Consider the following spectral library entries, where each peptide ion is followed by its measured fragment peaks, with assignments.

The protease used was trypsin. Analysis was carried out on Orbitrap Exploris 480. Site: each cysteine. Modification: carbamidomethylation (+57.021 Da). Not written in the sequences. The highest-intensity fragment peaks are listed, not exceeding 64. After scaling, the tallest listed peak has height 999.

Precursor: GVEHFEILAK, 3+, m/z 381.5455
	'535.217': 999
	'267.109': 532
	'129.102': 432 = a_2
	'499.196': 346
	'363.185': 265
	'633.363': 221
	'249.098': 219
	'147.113': 159 = y_1
	'120.081': 148 = immonium F
	'720.428': 107 = y_6
	'130.086': 100 = y_1-NH3
	'968.520': 93 = y_8-H2O
	'441.199': 93
	'110.071': 86 = immonium H
	'335.191': 84
	'269.114': 79
	'217.137': 75
	'857.486': 73 = y_7
	'218.150': 70 = y_2
	'525.209': 69
	'502.324': 68
	'239.114': 67
	'222.107': 55
	'520.280': 55
	'243.134': 54
	'374.173': 48
	'543.220': 48 = int. EHFE
	'278.153': 48
	'317.180': 48
	'559.290': 47
	'331.233': 46 = y_3
	'260.197': 44
	'414.177': 44 = int. EHF
	'187.090': 41
	'261.091': 40
	'656.303': 40
	'358.704': 39
	'501.163': 38
	'157.097': 37 = b_2
	'133.061': 36
	'277.118': 35
	'345.175': 32
	'444.318': 32 = y_4
	'166.061': 30
	'699.310': 30 = b_6
	'638.292': 29
	'698.444': 29
	'396.167': 28 = int. EHF-H2O
	'373.281': 28
	'356.219': 26 = int. EIL
	'235.094': 26
	'250.082': 25
	'390.202': 25 = int. FEI
	'573.360': 24 = y_5
	'484.312': 22
	'156.077': 21
	'172.116': 20
	'251.103': 19
	'502.270': 17
	'643.352': 17
	'136.076': 17
	'215.139': 17
	'391.237': 16
	'285.135': 16
Match confidence: high